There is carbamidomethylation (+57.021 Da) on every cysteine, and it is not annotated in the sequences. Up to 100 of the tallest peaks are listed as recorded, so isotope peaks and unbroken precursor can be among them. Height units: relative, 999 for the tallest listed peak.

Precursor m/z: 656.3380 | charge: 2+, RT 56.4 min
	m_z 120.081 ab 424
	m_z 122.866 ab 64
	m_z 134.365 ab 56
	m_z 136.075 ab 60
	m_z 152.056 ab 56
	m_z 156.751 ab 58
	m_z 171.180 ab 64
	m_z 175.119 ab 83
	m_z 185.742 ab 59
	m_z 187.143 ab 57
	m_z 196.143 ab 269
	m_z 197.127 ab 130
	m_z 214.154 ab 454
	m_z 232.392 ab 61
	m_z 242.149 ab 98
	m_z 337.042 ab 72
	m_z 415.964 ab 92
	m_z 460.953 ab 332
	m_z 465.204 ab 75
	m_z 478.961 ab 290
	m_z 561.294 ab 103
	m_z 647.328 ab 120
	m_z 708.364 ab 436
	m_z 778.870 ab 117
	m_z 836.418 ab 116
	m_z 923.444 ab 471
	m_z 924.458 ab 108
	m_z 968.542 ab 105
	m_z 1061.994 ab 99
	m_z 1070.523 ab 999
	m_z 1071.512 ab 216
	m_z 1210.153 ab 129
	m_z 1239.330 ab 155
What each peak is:
- y(1) +R, 175.12
- y(5), 561.29
- y(6) +F, 708.36
- y(7) +Q, 836.42
- y(8) +S, 923.44
- y(9) +F, 1070.52
- b(2) +QI, 242.15
- a(2), 214.15
- precursor-H2O 2+, 647.33
- imm. F, 120.08
Peptide: QIFSQFGSIER
Match probability: 99%
Modifications: none
Elemental formula: C59H90N16O18
Monoisotopic mass: 1310.6619 Da
Precursor error: -0.3 ppm
Explained intensity: 55%
Bond coverage: 6 of 10
Order not shown by the fragments: Q1-I2, G7-E10

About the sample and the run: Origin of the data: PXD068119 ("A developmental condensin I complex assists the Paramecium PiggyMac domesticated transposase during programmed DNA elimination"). Origin (species): Paramecium tetraurelia. Proteins were digested with trypsin. MS/MS acquired on timsTOF Pro 2.